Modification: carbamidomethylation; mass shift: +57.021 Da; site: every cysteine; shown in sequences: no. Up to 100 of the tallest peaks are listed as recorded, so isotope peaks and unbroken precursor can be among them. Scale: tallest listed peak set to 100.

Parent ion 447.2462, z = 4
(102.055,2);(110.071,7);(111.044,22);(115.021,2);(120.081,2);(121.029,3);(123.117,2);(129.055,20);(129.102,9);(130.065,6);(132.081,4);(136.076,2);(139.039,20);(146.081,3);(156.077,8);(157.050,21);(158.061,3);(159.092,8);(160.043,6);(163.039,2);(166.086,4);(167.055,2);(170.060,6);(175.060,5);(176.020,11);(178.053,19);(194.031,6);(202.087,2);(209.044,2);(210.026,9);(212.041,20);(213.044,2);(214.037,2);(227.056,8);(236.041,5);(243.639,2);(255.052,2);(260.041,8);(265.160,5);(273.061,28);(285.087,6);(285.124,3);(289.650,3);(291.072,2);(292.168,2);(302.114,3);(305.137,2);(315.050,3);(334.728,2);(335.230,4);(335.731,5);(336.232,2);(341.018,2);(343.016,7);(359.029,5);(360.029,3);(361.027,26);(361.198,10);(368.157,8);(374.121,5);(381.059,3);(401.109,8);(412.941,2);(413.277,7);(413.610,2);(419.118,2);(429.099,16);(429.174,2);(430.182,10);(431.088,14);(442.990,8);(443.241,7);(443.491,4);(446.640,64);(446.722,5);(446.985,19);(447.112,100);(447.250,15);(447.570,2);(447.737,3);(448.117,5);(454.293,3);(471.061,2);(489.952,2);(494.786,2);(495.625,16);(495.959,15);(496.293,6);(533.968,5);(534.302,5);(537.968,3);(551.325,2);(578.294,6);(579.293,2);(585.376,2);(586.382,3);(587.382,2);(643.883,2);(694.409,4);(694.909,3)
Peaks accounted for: 156.077 (y1) | 368.157 (y3) | 578.294 (y5) | 289.650 (y5^2+) | 494.786 (y9^2+) | 551.325 (y10^2+) | 643.883 (y12^2+) | 694.409 (y13^2+) | 495.625 (y14^3+) | 533.968 (y15^3+) | 302.114 (b2) | 442.990 (p-NH3^4+) | 447.250 (p^4+) | 110.071 (imm. H) | 159.092 (imm. W) | 443.241 (p-NH3^4+ M+1) | 443.491 (p-NH3^4+ M+2) | 495.959 (y14^3+ M+1) | 496.293 (y14^3+ M+2) | 534.302 (y15^3+ M+1) | 579.293 (y5 M+1) | 694.909 (y13^2+ M+1)
Leading candidate: WDPTGKIGPKKPLPDH
Match probability: 90%
Alternatives: -
Mods: none; Formula: C83H128N22O22; Theoretical neutral mass: 1784.9574 Da; Backbone bonds with an ion: 9 of 15; Protein: Small ribosomal subunit protein uS3 (RPS3, P23396)

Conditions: The analysed material came from Homo sapiens. Sample details: genotype: CPE knockout. Digestion enzyme: none used. Source instrument: Orbitrap Exploris 480.